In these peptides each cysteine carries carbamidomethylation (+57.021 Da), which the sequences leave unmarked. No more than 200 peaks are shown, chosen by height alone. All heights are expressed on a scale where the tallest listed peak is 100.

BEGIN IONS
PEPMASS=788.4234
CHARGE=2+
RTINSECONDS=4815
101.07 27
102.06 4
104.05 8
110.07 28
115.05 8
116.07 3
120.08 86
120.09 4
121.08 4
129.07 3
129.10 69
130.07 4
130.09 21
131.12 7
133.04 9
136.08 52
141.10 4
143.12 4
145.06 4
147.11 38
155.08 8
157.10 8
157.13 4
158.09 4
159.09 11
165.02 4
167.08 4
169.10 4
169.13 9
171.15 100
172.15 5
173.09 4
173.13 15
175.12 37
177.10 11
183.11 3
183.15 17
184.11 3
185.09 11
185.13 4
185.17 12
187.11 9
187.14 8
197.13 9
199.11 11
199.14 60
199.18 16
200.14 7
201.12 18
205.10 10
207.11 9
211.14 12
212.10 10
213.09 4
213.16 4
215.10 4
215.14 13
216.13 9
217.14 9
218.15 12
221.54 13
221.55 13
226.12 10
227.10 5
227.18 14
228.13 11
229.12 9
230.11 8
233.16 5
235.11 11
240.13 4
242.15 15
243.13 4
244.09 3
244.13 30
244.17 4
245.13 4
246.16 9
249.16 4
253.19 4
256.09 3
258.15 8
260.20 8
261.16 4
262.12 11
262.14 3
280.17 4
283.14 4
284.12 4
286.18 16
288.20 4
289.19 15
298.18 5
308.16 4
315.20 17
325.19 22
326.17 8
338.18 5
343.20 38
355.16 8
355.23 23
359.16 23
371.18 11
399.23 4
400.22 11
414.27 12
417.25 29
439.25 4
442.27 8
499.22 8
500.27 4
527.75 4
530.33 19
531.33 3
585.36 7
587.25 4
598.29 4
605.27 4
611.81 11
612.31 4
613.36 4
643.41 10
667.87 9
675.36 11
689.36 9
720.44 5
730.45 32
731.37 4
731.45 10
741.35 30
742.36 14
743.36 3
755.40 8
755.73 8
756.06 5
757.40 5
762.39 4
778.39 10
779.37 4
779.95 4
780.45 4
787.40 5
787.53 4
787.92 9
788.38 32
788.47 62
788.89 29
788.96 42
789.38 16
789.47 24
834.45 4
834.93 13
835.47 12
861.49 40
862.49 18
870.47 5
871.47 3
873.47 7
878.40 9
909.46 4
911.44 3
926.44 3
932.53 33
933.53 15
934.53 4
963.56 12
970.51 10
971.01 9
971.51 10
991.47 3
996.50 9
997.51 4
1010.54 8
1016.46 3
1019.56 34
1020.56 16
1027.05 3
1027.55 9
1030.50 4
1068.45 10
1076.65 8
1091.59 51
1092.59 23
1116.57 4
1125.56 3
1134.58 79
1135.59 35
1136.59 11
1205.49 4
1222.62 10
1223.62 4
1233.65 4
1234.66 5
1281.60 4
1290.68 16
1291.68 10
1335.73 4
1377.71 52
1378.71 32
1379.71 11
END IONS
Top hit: VVSGVDSAMSLIQAAK [99%]
Mods: none; Formula: C67H118N18O23S; Calculated monoisotopic mass: 1574.8338 Da; Precursor mass error: -1.0 ppm; Cleavages seen: 14 of 15; Protein: Catenin alpha-1 (CTNNA1, P35221); Position in protein: 808-823; Species: Homo sapiens; Neutral mass: 1574.832 Da; Residues the ladder does not order: none
Marked peaks: y1 = 147.11, y2 = 218.15, y3 = 289.19, y4 = 417.25, y5 = 530.33, y6 = 643.41, y7 = 730.45, y8 = 861.49, y9 = 932.53, y10 = 1019.56, y11 = 1134.58, y12 = 1233.65, y13 = 1290.68, y14 = 1377.71, y14^2 = 689.36, b2 = 199.14, b3 = 286.18, b4 = 343.20, b5 = 442.27, y1-18 = 129.10, y1-17 = 130.09, y2-18 = 200.14, y2-17 = 201.12, y4-18 = 399.23, y4-17 = 400.22, y11-18 = 1116.57, b4-18 = 325.19, a2 = 171.15, a4 = 315.20, a5 = 414.27, int VSG-18 = 226.12, int VSG = 244.13, int LIQ = 355.23, int SGVD = 359.16, imm(Q) = 101.07, imm(M) = 104.05, a2 iso1 = 172.15, int VSG iso1 = 245.13, y5 iso1 = 531.33, y7 iso1 = 731.45, y8 iso1 = 862.49, y9 iso1 = 933.53, y9 iso2 = 934.53, y10 iso1 = 1020.56, y11 iso1 = 1135.59, y11 iso2 = 1136.59, y12 iso1 = 1234.66, y13 iso1 = 1291.68, y14 iso1 = 1378.71, y14 iso2 = 1379.71

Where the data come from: This sample is of Homo sapiens origin. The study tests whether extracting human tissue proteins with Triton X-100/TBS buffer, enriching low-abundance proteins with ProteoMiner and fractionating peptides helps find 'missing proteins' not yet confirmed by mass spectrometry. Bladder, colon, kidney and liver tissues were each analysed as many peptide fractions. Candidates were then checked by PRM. Sample conditions: material: bladder tissue; method: LC-MS/MS, Q Exactive HF. Which fragmentation method? HCD.